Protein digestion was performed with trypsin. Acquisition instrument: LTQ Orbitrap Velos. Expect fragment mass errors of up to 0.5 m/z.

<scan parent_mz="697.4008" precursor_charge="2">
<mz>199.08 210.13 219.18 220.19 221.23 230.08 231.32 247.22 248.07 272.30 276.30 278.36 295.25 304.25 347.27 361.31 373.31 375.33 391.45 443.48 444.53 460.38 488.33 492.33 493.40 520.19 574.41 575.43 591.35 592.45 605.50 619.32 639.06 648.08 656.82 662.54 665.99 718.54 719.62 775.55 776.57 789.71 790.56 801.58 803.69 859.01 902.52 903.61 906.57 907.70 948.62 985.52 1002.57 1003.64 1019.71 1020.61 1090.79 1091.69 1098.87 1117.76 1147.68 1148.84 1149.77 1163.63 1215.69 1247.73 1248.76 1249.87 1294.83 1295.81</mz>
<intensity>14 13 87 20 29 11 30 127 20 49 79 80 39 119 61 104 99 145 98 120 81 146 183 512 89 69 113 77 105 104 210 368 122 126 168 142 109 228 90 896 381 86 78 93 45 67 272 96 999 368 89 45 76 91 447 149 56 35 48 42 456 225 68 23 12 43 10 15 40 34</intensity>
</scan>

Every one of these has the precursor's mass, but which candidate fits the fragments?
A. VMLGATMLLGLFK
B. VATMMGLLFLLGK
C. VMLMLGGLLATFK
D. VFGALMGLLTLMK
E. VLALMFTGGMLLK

(D)

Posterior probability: 0.99
Peak labels:
- 278.36: y2
- 391.45: y3
- 492.33: y4
- 605.50: y5
- 718.54: y6
- 775.55: y7
- 906.57: y8
- 1019.71: y9
- 1090.79: y10
- 1147.68: y11
- 574.41: y11(2+)
- 1294.83: y12
- 648.08: y12(2+)
- 247.22: b2
- 304.25: b3
- 375.33: b4
- 488.33: b5
- 619.32: b6
- 902.52: b9
- 1003.64: b10
- 1247.73: b12
- 373.31: y3-H2O
- 1002.57: y9-NH3
- 639.06: y12-H2O(2+)
- 985.52: b10-H2O
- 219.18: a2
- 276.30: a3
- 347.27: a4
- 460.38: a5
- 493.40: y4+i
- 719.62: y6+i
- 776.57: y7+i
- 903.61: b9+i
- 907.70: y8+i
- 1020.61: y9+i
- 1091.69: y10+i
- 1148.84: y11+i
- 1248.76: b12+i
- 1295.81: y12+i